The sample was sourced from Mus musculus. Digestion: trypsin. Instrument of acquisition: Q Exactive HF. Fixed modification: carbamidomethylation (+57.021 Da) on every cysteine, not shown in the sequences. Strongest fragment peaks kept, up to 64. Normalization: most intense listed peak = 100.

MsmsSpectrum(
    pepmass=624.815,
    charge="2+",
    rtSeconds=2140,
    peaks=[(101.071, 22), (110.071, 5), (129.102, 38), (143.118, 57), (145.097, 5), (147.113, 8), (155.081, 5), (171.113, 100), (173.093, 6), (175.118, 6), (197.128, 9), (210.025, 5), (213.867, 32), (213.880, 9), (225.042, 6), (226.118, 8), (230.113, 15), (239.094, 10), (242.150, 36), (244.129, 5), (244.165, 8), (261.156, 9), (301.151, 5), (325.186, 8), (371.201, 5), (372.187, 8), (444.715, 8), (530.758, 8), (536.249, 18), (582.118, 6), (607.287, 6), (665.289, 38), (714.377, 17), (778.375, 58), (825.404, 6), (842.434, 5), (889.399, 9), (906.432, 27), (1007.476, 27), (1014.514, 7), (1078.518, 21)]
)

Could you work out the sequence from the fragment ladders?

The neutral mass of the precursor (m/z 624.815, 2+) is 1247.615 Da.

y ladder from the C-terminus, baseline water + proton = 19.018:
y1 147.113: +128.095 = K
y2 261.156: +114.043 = N
y4 536.249: +275.093 = a gap consistent with M(+15.99) + Q
y5 665.289: +129.040 = E
y6 778.375: +113.086 = L/I
y7 906.432: +128.057 = Q
y8 1007.476: +101.044 = T
y9 1078.518: +71.042 = A
From the last y ion to the whole peptide (MH+): 170.10 = a gap consistent with A + V, or G + L/I

b series, reading in from the N-terminus, initial value a proton (1.007):
b2 171.113: +170.106 = a gap consistent with A + V, or G + L/I
b3 242.150: +71.037 = A

That gives (170.106 Da)ATQLE(275.093 Da)NK; these steps do not settle the rest. Mass does not tell L from I, so L stands for either.

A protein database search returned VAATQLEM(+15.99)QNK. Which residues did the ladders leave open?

Gap 170.106 -> VA (170.106)
Gap 275.093 -> M(+15.99)Q (275.094)
Calculated mass 1247.618 Da; observed 1247.615 Da.

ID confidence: 99%
Peak labels:
- immonium Q, 101.071
- y1-H2O, 129.102
- a2, 143.118
- int AT-CO, 145.097
- y1, 147.113
- int AT-H2O, 155.081
- b2, 171.113
- int AT, 173.093
- int TQ, 230.113
- b3, 242.150
- y2-NH3, 244.129
- y2, 261.156
- int ATQ, 301.151
- b4-H2O, 325.186
- y3-H2O, 371.201
- y3-NH3, 372.187
- y7-H2O++, 444.715
- y9-H2O++, 530.758
- y4, 536.249
- y5, 665.289
- y6-CH4SO, 714.377
- y6, 778.375
- y7-CH4SO, 842.434
- y7-NH3, 889.399
- y7, 906.432
- y8, 1007.476
- y9-CH4SO, 1014.514
- y9, 1078.518